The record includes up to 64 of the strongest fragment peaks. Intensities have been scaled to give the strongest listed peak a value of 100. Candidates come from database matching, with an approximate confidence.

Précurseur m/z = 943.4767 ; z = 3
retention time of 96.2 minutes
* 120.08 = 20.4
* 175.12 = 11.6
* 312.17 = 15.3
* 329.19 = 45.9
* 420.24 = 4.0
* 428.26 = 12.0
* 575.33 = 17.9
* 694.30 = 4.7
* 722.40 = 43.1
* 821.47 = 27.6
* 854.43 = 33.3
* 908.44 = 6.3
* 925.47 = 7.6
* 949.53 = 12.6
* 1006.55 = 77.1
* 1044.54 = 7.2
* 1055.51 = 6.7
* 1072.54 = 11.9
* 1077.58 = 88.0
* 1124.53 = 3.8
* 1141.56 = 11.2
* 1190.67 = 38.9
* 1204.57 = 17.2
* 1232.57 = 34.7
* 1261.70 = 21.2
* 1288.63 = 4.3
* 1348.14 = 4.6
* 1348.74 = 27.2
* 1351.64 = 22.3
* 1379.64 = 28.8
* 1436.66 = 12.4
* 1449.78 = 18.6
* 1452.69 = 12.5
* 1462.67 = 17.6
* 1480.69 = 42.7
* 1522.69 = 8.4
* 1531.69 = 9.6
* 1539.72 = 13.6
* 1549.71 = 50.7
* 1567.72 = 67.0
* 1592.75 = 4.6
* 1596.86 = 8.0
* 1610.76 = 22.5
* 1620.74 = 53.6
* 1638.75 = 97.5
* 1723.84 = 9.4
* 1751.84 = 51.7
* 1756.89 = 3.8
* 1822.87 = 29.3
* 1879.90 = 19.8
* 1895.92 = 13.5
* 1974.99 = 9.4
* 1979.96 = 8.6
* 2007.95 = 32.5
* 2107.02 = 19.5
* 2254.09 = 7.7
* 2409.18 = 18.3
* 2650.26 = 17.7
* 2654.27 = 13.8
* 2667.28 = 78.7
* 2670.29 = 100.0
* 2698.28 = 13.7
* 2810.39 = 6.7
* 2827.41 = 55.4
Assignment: [TMTpro]-DRYDAFC[Carbamidomethyl]FTSALAGQVFFVPGR - 99%
Modifications: a TMTpro tag on the N-terminus and carbamidomethylation on C7
Precursor mass error: +0.2 ppm
Bonds covered: 18 of 21
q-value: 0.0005
Source protein: Hyaluronan and proteoglycan link protein 2 (Hapln2, Q9ESM2)
Organism: Rattus norvegicus
Precursor neutral mass: 2827.408 Da
Residues the ladder does not order: R2-D4, P20-G21
Interpreted peaks: 120.08: imm F | 175.12: y(1) | 312.17: y(3)-NH3 | 329.19: y(3) | 420.24: b(1) | 428.26: y(4) | 575.33: y(5) | 722.40: y(6) | 821.47: y(7) | 854.43: b(4) | 908.44: b(5)-NH3 | 925.47: b(5) | 949.53: y(8) | 1006.55: y(9) | 1044.54: a(6) | 1055.51: b(6)-NH3 | 1072.54: b(6) | 1077.58: y(10) | 1190.67: y(11) | 1204.57: a(7) | 1232.57: b(7) | 1261.70: y(12) | 1348.74: y(13) | 1351.64: a(8) | 1379.64: b(8) | 1449.78: y(14) | 1452.69: a(9) | 1462.67: b(9)-H2O | 1480.69: b(9) | 1539.72: a(10) | 1549.71: b(10)-H2O | 1567.72: b(10) | 1596.86: y(15) | 1610.76: a(11) | 1620.74: b(11)-H2O | 1638.75: b(11) | 1723.84: a(12) | 1751.84: b(12) | 1756.89: y(16) | 1822.87: b(13) | 1879.90: b(14) | 1974.99: y(18) | 1979.96: a(15) | 2007.95: b(15) | 2107.02: b(16) | 2254.09: b(17) | 2409.18: y(21)

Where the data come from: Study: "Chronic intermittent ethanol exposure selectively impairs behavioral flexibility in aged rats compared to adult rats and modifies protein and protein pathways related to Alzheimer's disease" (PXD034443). The sample under study is from Rattus norvegicus. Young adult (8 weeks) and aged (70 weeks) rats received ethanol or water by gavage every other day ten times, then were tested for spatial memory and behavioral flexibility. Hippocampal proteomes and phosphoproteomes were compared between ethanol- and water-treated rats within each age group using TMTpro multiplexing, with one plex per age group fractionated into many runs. Conditions of this sample: material: hippocampus; time: aged (70 weeks old at start); tmt mix: ethanol gavage and water gavage rats; fraction: 5. The protein sample was treated with trypsin for digestion. Mass spectrometer: Q Exactive HF.